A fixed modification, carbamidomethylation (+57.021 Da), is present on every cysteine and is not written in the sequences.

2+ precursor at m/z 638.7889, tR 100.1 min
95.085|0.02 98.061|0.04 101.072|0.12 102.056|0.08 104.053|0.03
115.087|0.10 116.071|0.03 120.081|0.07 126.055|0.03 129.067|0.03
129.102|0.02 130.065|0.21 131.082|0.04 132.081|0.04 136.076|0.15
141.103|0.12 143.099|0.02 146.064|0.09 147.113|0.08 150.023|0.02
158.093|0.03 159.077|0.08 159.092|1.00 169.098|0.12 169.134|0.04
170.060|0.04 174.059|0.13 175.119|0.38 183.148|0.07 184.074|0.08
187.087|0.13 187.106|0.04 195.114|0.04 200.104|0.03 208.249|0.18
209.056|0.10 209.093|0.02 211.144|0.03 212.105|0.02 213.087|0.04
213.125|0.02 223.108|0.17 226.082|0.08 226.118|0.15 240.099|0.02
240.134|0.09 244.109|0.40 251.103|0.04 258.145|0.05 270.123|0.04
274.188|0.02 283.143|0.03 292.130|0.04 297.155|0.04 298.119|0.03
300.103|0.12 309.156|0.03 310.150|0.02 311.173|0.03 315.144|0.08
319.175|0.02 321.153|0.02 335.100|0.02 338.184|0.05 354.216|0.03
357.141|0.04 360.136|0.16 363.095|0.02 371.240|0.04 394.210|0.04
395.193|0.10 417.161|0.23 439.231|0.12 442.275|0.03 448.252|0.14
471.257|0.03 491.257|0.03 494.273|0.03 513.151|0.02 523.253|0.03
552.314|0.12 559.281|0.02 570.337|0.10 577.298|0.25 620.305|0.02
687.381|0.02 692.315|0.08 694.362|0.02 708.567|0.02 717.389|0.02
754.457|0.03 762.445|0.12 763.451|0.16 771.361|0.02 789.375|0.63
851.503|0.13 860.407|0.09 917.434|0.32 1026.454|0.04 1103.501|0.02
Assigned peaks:
175.119 y_1 +R
274.188 y_2 +V
448.252 y_4 +SS
577.298 y_5 +E
692.315 y_6 +D
789.375 y_7 +P
395.193 y_7^2+
860.407 y_8 +A
917.434 y_9 +G
1103.501 y_10 +W
174.059 b_1 +[+42.0106]-M
360.136 b_2 +W
417.161 b_3 +G
158.093 y_1-17
559.281 y_5-18
771.361 y_7-18
146.064 a_1
101.072 int GA-28
129.067 int GA
141.103 int AP-28
169.098 int AP
187.106 int SV
213.087 int PD
226.118 int GAP
244.109 int WG
315.144 int WGA
102.056 Imm-E
104.053 Imm-M
159.092 Imm-W
Peptide matches:
1) [+42.0106]-MWGAPDESSVR, 99%
Calculated mass: 1275.5554 Da
Matched intensity: 56%
Cleavages seen: 9 of 10
From protein: Kinesin motor domain-containing protein (KIF21A, A0ABI7Y9R2)
Taxon: Felis catus
Precursor neutral mass: 1275.563 Da

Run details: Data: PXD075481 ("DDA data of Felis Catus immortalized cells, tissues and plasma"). Material from Felis catus was analysed. Recorded for this sample: material: brain tissue; health: healthy. The protein sample was treated with trypsin for digestion. Measured on Q Exactive HF (HCD).